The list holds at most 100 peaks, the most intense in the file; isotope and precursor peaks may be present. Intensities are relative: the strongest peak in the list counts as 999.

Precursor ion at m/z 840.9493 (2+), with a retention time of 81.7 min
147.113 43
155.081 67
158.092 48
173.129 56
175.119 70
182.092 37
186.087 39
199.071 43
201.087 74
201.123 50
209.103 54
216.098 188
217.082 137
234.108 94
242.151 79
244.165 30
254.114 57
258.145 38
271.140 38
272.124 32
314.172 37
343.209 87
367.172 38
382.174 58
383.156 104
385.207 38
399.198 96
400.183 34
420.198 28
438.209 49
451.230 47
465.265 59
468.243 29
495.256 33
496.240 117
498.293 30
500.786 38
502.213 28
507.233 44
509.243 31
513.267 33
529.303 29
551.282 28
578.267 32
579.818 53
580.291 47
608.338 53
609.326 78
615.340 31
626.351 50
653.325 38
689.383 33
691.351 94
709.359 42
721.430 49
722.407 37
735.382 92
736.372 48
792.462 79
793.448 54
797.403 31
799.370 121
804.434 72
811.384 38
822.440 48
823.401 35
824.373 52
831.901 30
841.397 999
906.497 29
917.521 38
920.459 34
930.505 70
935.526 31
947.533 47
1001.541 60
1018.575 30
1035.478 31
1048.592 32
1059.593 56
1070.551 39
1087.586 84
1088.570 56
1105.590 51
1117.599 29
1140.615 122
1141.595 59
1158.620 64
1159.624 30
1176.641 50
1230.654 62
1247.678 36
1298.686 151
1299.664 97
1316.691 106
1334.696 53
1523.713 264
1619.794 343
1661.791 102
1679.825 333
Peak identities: 234.108 y2 +QS | 271.140 b3 +QAA | 400.183 b4 +E | 513.267 b5 +L | 626.351 b6 +L | 947.533 b9 +LAH | 1018.575 b10 +A | 1105.590 b11 +S | 1176.641 b12 +A | 1247.678 b13 +A | 1334.696 b14 +S | 216.098 y2-H2O | 217.082 y2-NH3 | 182.092 b2-H2O | 254.114 b3-NH3 | 382.174 b4-H2O | 383.156 b4-NH3 | 495.256 b5-H2O | 496.240 b5-NH3 | 608.338 b6-H2O | 609.326 b6-NH3 | 721.430 b7-H2O | 722.407 b7-NH3 | 792.462 b8-H2O | 793.448 b8-NH3 | 930.505 b9-NH3 | 465.265 b9-H2O++ | 1001.541 b10-NH3 | 500.786 b10-H2O++ | 1087.586 b11-H2O | 1088.570 b11-NH3 | 1158.620 b12-H2O | 579.818 b12-H2O++ | 1230.654 b13-NH3 | 615.340 b13-H2O++ | 1316.691 b14-H2O | 272.124 int. AAE | 314.172 int. AEL | 367.172 int. AHAS | 385.207 int. AAEL | 1159.624 b12-H2O isotope
Leading candidate: QAAELLLAHASAASLQS
Est. probability: 99%
Chemical formula: C72H121N21O25
Calculated monoisotopic mass: 1679.8842 Da
Matched intensity: 34%
Protein: MICOS complex subunit MIC60 (g.31309, A0A1B6GI26)

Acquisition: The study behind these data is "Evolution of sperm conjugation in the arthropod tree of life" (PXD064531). Sample details: organism: Cuerna striata; material: spermatostyles (pooled from several males); extract: SDS-PAGE gel slice, in-gel tryptic digest; fraction: gel slice 4. Protease used: trypsin. The instrument was Orbitrap Fusion Lumos.